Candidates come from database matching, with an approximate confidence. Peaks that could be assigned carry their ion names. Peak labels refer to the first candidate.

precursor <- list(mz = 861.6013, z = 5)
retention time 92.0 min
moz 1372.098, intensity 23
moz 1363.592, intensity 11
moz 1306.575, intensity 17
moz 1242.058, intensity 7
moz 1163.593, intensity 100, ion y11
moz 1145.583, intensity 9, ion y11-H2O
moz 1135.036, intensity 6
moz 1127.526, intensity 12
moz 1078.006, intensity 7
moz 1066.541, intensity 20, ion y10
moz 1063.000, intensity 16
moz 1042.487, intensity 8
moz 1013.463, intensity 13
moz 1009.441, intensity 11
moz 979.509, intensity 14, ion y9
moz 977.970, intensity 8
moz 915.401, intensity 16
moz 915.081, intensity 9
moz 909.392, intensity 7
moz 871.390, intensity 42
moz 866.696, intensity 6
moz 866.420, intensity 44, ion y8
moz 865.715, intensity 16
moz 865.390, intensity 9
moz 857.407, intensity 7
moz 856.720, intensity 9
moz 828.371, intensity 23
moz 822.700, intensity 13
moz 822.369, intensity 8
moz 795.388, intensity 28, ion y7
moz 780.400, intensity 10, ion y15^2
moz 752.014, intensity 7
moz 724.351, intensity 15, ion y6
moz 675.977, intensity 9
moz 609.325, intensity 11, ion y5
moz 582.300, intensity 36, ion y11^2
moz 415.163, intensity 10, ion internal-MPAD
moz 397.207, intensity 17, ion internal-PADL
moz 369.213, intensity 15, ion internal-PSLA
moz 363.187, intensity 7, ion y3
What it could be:
- (+43.01)-EC(+57.02)C(+57.02)EKPLLEKSHC(+57.02)IAEVENDEMPADLPSLAADFVESK	doubtful, 20%
- EC(+57.02)C(+57.02)EK(+43.01)PLLEKSHC(+57.02)IAEVENDEMPADLPSLAADFVESK	doubtful, 5%
- EC(+57.02)C(+57.02)EKPLLEK(+43.01)SHC(+57.02)IAEVENDEMPADLPSLAADFVESK	doubtful, 5%

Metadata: The sample is from Homo sapiens. The sample: material: wound fluid; clinical group: fingertip amputation wound; treatment: silicone finger cap. Proteolytic enzyme: trypsin. Spectra were acquired on Q Exactive HF.